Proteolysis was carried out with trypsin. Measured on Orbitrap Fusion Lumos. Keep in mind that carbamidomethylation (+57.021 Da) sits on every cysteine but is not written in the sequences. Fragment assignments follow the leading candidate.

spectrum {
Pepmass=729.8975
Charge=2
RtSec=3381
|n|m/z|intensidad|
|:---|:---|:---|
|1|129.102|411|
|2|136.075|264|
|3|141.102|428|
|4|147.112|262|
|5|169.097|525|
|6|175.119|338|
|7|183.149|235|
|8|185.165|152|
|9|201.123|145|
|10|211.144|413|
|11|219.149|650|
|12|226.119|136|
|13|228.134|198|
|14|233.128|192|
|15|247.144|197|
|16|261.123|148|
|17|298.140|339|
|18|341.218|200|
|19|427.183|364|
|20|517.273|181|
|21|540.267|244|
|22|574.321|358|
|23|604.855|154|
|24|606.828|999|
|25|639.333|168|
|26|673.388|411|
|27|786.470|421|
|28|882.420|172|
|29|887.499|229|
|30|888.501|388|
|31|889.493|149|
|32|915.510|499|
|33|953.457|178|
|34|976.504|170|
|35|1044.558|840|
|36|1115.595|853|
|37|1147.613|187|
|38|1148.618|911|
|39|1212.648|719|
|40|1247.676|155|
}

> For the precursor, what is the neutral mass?
Multiplying (m/z − 1.00728) by 2 gives a neutral mass of 1457.780 Da.

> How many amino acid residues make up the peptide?
13 residues long.

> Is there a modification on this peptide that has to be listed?
No, there is none to report.

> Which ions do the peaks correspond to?
606.83 [y11++], 1115.60 [y10], 1044.56 [y9], 1212.65 [y11], 219.15 [a2], 169.10 [PA internal], 915.51 [y8], 141.10 [PA-CO internal], 786.47 [y7], 673.39 [y6], 129.10 [y1-H2O], 427.18 [PAEE internal], 574.32 [y5], 298.14 [PAE internal], 147.11 [y1], 540.27 [PAEEL internal], 247.14 [b2], 639.33 [PAEELV internal]

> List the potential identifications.
VFPAEELVNEAIK
Assignment confidence: 99%

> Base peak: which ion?
The peak at m/z 606.828 is y11++: the last 11 residues (PAEELVNEAIK), charge 2+.

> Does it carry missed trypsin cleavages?
Missed sites: 0.